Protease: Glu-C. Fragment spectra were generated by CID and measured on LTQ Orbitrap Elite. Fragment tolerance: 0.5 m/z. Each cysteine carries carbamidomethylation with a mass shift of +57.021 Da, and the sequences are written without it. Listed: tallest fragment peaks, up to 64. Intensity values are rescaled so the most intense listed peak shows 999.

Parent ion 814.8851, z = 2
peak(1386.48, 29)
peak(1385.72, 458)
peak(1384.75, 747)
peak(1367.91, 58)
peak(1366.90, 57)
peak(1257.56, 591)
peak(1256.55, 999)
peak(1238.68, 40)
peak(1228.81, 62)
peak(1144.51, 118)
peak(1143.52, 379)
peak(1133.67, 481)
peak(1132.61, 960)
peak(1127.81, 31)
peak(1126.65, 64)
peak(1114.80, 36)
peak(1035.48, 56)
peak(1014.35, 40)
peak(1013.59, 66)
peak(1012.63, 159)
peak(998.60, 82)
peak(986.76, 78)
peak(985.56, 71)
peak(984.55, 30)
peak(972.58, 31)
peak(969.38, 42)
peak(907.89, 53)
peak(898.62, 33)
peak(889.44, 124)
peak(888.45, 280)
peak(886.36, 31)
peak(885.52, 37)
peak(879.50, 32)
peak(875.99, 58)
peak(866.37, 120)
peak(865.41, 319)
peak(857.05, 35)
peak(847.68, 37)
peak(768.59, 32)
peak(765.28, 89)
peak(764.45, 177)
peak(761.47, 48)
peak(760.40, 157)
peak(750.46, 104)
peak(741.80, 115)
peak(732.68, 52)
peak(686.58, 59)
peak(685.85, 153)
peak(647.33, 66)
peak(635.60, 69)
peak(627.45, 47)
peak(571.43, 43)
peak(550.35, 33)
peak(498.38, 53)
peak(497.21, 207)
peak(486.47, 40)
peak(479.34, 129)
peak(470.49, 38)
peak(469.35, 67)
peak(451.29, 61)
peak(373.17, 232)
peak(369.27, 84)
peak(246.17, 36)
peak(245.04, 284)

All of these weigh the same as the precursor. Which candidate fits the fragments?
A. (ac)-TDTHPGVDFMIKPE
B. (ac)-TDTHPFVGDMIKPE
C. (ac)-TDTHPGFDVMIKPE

Choice A ((ac)-TDTHPGVDFMIKPE). Matched b and y ions: 17 for A, 15 for B and 13 for C.

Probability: 99%
Annotated peaks: 245.04 (y2), 373.17 (y3), 479.34 (b4-18), 486.47 (y4), 497.21 (b4), 498.38 (b4 isotope), 635.60 (y11^2+), 685.85 (y12^2+), 750.46 (b7), 764.45 (y6), 765.28 (y6 isotope), 865.41 (b8), 866.37 (b8 isotope), 879.50 (y7), 984.55 (a9), 1012.63 (b9), 1013.59 (b9 isotope), 1035.48 (y9), 1132.61 (y10), 1133.67 (y10 isotope), 1143.52 (b10), 1144.51 (b10 isotope), 1238.68 (b11-18), 1256.55 (b11), 1257.56 (b11 isotope), 1384.75 (b12), 1385.72 (b12 isotope)